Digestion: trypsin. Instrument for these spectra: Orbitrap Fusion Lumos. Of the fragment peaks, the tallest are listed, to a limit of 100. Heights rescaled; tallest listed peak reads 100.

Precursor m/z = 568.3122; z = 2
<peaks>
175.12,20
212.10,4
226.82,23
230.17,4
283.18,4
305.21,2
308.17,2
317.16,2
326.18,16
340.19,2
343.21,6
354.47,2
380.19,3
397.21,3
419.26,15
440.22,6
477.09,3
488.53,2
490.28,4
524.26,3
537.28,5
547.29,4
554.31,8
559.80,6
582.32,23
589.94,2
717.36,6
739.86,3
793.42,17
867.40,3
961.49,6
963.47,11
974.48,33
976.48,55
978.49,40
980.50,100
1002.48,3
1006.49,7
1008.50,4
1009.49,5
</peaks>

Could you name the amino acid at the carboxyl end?
The residue is arginine (R).

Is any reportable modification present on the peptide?
Yes, the peptide has a TMTpro tag on the N-terminus.

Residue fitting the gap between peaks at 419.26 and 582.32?
Gap of 163.06 observed, consistent with residue mass 163.06 for tyrosine (Y).

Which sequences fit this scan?
1. [TMTpro]-NYPNPAR 0.95

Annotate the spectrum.
b(2) 582.32, y(1) 175.12, b(4) 793.42, y(3)-NH3 326.18, b(1) 419.26, y(5) 554.31, y(4)-NH3 440.22, y(3) 343.21, precursor-NH3(2+) 559.80, y(6) 717.36, y(5)-NH3 537.28, internal PNPA 380.19, intact tag 305.21

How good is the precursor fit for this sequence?
Error -0.7 ppm vs. calculated m/z 568.3126.